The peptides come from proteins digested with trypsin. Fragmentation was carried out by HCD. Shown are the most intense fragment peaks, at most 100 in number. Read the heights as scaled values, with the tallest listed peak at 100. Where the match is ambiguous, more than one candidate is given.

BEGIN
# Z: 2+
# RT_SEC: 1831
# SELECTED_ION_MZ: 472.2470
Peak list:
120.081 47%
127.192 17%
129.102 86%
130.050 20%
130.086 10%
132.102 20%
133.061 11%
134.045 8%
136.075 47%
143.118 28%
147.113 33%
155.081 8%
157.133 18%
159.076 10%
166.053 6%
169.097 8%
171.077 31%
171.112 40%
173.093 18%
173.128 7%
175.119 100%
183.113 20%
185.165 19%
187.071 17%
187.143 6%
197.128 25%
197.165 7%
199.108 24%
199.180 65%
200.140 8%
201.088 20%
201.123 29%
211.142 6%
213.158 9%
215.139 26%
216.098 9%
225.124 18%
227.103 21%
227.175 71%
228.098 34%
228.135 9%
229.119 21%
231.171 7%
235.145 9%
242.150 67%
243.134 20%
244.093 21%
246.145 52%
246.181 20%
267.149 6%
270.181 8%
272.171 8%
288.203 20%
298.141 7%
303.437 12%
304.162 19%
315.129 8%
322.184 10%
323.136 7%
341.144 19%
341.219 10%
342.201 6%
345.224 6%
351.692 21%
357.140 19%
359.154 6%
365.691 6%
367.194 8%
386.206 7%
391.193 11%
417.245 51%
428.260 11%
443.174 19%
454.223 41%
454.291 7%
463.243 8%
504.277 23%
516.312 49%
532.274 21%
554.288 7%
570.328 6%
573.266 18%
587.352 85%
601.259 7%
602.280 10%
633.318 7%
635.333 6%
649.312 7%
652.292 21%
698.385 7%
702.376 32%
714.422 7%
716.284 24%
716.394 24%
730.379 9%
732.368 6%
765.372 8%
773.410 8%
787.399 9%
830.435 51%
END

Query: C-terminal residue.
The residue is arginine (R).

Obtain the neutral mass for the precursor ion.
The m/z less the proton mass (1.00728), all multiplied by 2, is 942.479 Da.

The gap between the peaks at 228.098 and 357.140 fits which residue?
The gap is 129.042, which matches glutamate (E), residue mass 129.043.

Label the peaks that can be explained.
175.119  y1+ +R
304.162  y2+ +E
417.245  y3+ +L
516.312  y4+ +V
587.352  y5+ +A
716.394  y6+ +E
773.410  y7+ +G
830.435  y8+ +G
171.077  b2+ +(ac)-AG
228.098  b3+ +G
357.140  b4+ +E
570.328  y5-NH3+
698.385  y6-H2O+
463.243  precursor-H2O++
244.093  internal GGE
315.129  internal GGEA
342.201  internal VLE

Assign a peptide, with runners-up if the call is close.
(ac)-AGGEAVLER
Match confidence: 99%

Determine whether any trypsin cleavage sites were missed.
There are none.

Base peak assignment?
At m/z 175.119: y1+, corresponding to the last residue (R), charge 1+.